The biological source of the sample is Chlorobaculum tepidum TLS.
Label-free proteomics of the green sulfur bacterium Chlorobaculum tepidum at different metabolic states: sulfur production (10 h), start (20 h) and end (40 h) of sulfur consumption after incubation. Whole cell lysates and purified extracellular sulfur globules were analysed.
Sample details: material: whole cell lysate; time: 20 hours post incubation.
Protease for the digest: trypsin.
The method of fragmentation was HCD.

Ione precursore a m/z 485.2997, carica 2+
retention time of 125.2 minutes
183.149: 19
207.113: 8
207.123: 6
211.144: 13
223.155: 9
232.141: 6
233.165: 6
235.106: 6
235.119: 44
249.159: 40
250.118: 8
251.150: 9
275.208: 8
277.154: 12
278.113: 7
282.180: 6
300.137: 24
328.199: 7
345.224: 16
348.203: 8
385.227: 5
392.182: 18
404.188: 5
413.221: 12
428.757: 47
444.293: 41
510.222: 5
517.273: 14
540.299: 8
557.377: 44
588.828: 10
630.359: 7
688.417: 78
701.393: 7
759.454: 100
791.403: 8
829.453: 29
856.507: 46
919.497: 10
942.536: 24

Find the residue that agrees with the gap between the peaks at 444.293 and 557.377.
Taking the difference yields 113.084, in agreement with leucine or isoleucine (L/I), residue mass 113.084.

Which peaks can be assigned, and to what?
232.141  y2 +GR
345.224  y3 +I
444.293  y4 +V
557.377  y5 +L
688.417  y6 +M
759.454  y7 +A
856.507  y8 +P
428.757  y8^2
211.144  b2 +IP
282.180  b3 +A
413.221  b4 +M
328.199  y3-17
183.149  a2
385.227  a4
300.137  PAM internal

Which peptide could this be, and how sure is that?
IPAMLVIGR
Certainty: almost certain, 99%
Runners-up: -
Further peaks fit a co-eluting peptide: LYPHIQAILNDR (3+), giving b2 277.154, y3 404.188, y4 517.273, y5 630.359, y6 701.393, y7 829.453, y8 942.536